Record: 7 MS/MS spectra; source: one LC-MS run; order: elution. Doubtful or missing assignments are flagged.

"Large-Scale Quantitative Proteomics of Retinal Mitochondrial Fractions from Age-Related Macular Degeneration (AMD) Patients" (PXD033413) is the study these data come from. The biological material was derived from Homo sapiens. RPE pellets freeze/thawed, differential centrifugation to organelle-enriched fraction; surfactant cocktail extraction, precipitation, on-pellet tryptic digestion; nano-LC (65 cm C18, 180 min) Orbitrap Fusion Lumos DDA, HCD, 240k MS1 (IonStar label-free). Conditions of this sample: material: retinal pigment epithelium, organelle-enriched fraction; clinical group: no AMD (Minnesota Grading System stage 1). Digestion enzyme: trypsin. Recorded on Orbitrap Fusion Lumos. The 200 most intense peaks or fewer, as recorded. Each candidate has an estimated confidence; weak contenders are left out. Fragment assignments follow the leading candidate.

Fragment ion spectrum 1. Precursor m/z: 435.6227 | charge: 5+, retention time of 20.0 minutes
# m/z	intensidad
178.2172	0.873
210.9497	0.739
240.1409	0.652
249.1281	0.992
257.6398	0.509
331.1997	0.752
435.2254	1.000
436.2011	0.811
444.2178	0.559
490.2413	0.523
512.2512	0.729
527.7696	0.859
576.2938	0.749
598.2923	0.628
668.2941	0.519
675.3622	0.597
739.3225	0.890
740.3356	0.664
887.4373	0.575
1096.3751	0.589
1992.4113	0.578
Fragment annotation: y3 +PSK 331.1997; y9++ 527.7696; y10++ +P 576.2938; b4++ 257.6398; b9++ 512.2512; b4-NH3++ 249.1281; b5-NH3 598.2923
Likeliest peptide: KRNDTVGDHPAQMQHKPSK (prob. 60%)
Observed mass: 2173.077 Da

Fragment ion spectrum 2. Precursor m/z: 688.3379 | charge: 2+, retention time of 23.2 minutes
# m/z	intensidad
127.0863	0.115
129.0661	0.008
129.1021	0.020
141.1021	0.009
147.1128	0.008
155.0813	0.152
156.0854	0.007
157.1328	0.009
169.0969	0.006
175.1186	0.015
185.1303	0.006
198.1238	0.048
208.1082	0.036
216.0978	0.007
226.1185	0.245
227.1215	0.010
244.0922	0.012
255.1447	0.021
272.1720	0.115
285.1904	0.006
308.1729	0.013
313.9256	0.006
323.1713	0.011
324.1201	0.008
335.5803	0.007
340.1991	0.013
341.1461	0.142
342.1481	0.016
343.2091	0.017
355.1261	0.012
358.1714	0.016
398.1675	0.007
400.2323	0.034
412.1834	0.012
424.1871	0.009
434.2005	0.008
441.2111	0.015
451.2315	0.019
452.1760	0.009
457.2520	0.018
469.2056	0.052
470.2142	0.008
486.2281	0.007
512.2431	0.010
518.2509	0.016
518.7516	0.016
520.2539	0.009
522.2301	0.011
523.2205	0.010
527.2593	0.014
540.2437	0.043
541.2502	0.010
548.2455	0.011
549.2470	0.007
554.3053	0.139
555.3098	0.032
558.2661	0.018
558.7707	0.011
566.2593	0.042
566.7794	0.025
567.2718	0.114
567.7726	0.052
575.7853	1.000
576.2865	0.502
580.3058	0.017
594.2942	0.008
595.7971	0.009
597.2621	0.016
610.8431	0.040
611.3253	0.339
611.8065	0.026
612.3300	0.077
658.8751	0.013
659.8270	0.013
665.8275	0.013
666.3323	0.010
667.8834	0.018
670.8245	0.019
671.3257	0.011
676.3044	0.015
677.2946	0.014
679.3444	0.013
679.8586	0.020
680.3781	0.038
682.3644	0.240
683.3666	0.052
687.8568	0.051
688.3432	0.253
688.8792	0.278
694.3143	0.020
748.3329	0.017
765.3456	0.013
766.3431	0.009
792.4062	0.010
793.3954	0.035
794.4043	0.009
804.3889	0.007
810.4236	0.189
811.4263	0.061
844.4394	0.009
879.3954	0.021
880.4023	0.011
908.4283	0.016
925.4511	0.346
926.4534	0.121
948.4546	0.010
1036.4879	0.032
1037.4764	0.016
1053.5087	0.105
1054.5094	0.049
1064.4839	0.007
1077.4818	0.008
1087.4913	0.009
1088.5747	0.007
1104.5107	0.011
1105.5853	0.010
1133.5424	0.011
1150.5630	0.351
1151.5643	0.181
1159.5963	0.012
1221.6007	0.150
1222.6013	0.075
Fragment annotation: y1 +R 175.1186; y2 +P 272.1720; y3 +A 343.2091; y4 +G 400.2323; y5 +G 457.2520; y6 +P 554.3053; y7 +G 611.3253; y8 +A 682.3644; y9 +Q 810.4236; y10 +D 925.4511; y11 +Q 1053.5087; y11++ 527.2593; y12 +P 1150.5630; y12++ 575.7853; y13 +A 1221.6007; y14++ +P 659.8270; b2 +GP 155.0813; b3 +A 226.1185; b4 +P 323.1713; b5 +Q 451.2315; b6 +D 566.2593; b7 +Q 694.3143; b8 +A 765.3456; b13 1104.5107; y2-NH3 255.1447; y7-NH3 594.2942; y9-NH3 793.3954; y10-NH3 908.4283; y11-NH3 1036.4879; y11-H2O++ 518.2509; y12-NH3 1133.5424; y12-H2O++ 566.7794; y12-NH3++ 567.2718; b3-H2O 208.1082; b5-NH3 434.2005; b6-H2O 548.2455; b7-H2O 676.3044; b7-NH3 677.2946; b8-NH3 748.3329; b13-NH3 1087.4913; a2 127.0863; a3 198.1238; precursor++ 688.3432; internal AG 129.0661; internal PA-CO 141.1021; internal PA 169.0969; internal QD-CO 216.0978; internal QD 244.0922; internal PQD 341.1461; internal APQD 412.1834; internal PQDQ 469.2056; internal PQDQA 540.2437; internal PQDQAG 597.2621; b2 iso1 156.0854; b3 iso1 227.1215; internal PQD iso1 342.1481; y11-H2O++ iso1 518.7516; internal PQDQA iso1 541.2502; b6-H2O iso1 549.2470; y6 iso1 555.3098; y12-NH3++ iso1 567.7726; y12++ iso1 576.2865; y7 iso1 612.3300; y8 iso1 683.3666; b8 iso1 766.3431; y9-NH3 iso1 794.4043; y9 iso1 811.4263; y10 iso1 926.4534; y11 iso1 1054.5094; y12 iso1 1151.5643; y13 iso1 1222.6013
Likeliest peptide: GPAPQDQAGPGGAPR (prob. 99%)
Mods: none
Observed mass: 1374.661 Da
Order not shown by the fragments: none

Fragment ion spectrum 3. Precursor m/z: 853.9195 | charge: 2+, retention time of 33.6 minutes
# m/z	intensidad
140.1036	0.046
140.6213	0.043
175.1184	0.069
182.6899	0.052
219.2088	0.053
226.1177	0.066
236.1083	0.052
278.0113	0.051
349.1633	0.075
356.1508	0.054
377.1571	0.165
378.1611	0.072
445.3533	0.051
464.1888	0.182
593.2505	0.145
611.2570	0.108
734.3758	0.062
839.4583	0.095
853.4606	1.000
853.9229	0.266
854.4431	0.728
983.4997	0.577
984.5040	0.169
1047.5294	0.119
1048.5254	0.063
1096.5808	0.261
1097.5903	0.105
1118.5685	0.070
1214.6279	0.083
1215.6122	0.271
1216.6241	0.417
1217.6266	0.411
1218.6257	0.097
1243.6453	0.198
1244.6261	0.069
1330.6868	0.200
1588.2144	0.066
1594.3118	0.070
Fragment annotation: y1 +R 175.1184; y9 983.4997; y10 +I 1096.5808; y11 +F 1243.6453; y12 +S 1330.6868; y13++ +H 734.3758; b3 +[Gln->pyro-Glu]-QQH 377.1571; b4 +S 464.1888; b5 +F 611.2570; b5-H2O 593.2505; a3 349.1633; precursor++ 853.9229; b3 iso1 378.1611; y9 iso1 984.5040; y10 iso1 1097.5903
Likeliest peptide: [Gln->pyro-Glu]-QQHSFIGSTNNHVVR (prob. 99%)
Mods: cyclisation to pyroglutamate on the N-terminus
Observed mass: 1705.824 Da
Order not shown by the fragments: Q1-Q2, G7-V14

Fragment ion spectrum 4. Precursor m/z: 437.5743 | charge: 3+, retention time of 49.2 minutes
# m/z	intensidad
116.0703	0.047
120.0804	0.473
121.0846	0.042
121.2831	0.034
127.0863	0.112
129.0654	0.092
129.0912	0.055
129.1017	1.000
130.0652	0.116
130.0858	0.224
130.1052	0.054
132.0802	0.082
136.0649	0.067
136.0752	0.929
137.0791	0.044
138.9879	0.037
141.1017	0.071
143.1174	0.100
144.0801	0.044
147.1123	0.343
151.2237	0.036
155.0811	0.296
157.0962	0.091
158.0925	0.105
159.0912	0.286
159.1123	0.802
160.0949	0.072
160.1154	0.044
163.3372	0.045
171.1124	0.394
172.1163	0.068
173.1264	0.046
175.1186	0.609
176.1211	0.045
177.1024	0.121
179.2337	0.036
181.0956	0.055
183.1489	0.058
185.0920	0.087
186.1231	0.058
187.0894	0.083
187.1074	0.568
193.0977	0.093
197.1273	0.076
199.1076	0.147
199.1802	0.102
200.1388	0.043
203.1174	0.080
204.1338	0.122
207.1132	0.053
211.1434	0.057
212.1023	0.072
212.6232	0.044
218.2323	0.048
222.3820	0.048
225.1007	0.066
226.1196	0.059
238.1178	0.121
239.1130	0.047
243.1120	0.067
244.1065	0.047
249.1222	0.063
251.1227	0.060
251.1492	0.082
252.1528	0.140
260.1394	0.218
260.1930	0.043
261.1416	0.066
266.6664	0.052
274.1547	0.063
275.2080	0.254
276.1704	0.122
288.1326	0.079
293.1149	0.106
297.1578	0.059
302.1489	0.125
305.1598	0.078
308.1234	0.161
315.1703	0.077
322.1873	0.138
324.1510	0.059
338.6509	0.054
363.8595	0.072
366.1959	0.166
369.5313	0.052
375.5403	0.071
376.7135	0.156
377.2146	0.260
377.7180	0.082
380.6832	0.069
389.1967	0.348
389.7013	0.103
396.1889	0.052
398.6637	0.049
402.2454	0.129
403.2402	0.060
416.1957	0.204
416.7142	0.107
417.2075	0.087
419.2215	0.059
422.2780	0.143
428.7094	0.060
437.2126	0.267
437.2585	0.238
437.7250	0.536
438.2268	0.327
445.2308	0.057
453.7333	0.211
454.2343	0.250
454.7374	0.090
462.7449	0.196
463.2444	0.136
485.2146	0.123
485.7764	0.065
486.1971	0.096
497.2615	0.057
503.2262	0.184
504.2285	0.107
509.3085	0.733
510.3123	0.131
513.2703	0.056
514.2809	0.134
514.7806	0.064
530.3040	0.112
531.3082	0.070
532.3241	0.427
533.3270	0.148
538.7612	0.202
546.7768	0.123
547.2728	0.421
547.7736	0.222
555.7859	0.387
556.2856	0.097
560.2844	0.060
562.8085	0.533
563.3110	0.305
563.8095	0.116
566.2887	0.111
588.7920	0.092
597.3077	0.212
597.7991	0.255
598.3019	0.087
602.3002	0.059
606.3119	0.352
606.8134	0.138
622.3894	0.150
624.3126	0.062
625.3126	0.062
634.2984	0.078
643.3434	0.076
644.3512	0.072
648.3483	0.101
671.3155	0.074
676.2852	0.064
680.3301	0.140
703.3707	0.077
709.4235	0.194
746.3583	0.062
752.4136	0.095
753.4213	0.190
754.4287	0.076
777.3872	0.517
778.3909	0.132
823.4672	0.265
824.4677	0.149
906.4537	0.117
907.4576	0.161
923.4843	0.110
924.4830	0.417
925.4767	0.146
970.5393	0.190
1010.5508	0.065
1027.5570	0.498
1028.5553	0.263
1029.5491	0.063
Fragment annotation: y1 +K 147.1123; y2 +K 275.2080; y3 +F 422.2780; y4 +S 509.3085; y5 +L 622.3894; y6 +S 709.4235; y7 +N 823.4672; y8 +F 970.5393; y8++ 485.7764; y9 +G 1027.5570; y9++ 514.2809; y10++ +P 562.8085; y10+++ 375.5403; b2 +VS 187.1074; b6 602.3002; y1-H2O 129.1017; y1-NH3 130.0858; b7-H2O 671.3155; a2 159.1123; internal PGF 302.1489; internal PGFN 416.1957; internal PGFNS 503.2262; imm. F 120.0804; imm. F iso1 121.0846; y1-H2O iso1 130.1052; a2 iso1 160.1154; internal PGFNS iso1 504.2285; y4 iso1 510.3123; y9++ iso1 514.7806; y10++ iso1 563.3110; y10++ iso2 563.8095; y7 iso1 824.4677; y9 iso1 1028.5553
Likeliest peptide: VSPGFNSLSFKK (prob. 99%)
Mods: none
Observed mass: 1309.701 Da
Order not shown by the fragments: V1-S2

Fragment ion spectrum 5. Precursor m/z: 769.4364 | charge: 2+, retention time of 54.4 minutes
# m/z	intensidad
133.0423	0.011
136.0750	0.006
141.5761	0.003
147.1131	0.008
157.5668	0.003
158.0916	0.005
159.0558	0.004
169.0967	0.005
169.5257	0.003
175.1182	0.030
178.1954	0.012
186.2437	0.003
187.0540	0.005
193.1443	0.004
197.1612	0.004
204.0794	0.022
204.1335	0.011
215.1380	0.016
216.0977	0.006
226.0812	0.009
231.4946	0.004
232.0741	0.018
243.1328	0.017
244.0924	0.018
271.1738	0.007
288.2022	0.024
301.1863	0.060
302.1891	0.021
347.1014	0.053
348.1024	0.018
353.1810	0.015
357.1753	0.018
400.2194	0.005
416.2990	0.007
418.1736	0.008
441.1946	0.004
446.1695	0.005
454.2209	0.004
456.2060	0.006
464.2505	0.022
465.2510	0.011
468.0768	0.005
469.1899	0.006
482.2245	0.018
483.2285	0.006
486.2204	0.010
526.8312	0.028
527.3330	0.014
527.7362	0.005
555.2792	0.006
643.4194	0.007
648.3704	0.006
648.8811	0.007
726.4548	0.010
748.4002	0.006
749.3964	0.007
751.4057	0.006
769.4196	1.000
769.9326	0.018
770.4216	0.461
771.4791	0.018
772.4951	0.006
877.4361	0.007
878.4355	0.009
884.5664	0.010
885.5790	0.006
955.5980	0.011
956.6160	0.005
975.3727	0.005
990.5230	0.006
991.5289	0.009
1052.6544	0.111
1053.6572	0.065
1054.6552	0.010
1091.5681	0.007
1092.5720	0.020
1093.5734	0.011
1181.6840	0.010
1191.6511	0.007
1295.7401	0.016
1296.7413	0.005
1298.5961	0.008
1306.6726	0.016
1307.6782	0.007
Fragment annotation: y1 +R 175.1182; y3 +LK 416.2990; y5 +QV 643.4194; y6 +Q 771.4791; y7 +I 884.5664; y8 +A 955.5980; y9 +P 1052.6544; y9++ 526.8312; y10 +E 1181.6840; y11 +N 1295.7401; y11++ 648.3704; b2 +LE 243.1328; b3 +N 357.1753; b4 +E 486.2204; y1-NH3 158.0916; b4-NH3 469.1899; b8-H2O 877.4361; b8-NH3 878.4355; a2 215.1380; internal PA 169.0967; internal EN-CO 216.0977; internal EN-H2O 226.0812; internal EN 244.0924; y9++ iso1 527.3330; y9 iso1 1053.6572; y9 iso2 1054.6552; y11 iso1 1296.7413
Likeliest peptide: LENEPAIQQVLKR (prob. 98%)
Mods: none
Observed mass: 1536.858 Da
Order not shown by the fragments: L1-E2, Q9-V10, L11-K12
Probable co-eluting peptide: C[Carbamidomethyl]ADVTLEGQVYPGK (2+), giving y1 147.1131; y2 204.1335; b2 232.0741; y3 301.1863; b3 347.1014; b4 446.1695; y4 464.2505; y7 748.4002; y9 990.5230; y10 1091.5681

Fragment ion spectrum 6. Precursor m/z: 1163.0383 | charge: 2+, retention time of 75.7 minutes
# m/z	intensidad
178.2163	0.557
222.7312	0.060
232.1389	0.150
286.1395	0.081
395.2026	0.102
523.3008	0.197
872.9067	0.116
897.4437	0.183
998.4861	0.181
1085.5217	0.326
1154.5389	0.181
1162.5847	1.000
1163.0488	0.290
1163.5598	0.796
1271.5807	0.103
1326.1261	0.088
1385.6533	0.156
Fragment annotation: y2 +GR 232.1389; y3 +Y 395.2026; y4 +K 523.3008; y8 897.4437; y9 +T 998.4861; y10 +S 1085.5217; y11 +W 1271.5807; y12 +N 1385.6533; y16++ 872.9067; precursor-NH3++ 1154.5389; internal LGD 286.1395
Likeliest peptide: [Gln->pyro-Glu]-QALLGDSGSQNWSTGTTDKYGR (prob. 90%)
Mods: cyclisation to pyroglutamate on the N-terminus
Observed mass: 2324.062 Da
Order not shown by the fragments: Q1-D6, S7-Q10, G15-D18, G21-R22

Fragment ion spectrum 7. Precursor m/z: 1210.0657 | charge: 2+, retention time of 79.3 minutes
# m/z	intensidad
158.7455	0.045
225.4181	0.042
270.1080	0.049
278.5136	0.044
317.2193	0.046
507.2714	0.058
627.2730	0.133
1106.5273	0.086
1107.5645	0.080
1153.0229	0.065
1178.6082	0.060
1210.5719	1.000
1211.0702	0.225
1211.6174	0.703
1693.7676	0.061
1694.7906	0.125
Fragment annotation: y4 507.2714; y16 1693.7676; b3 +[Gln->pyro-Glu]-QAS 270.1080; b7 627.2730
Likeliest peptide: [Gln->pyro-Glu]-QASASQAVGETYHASGAELAGFQR (prob. 60%)
Observed mass: 2418.117 Da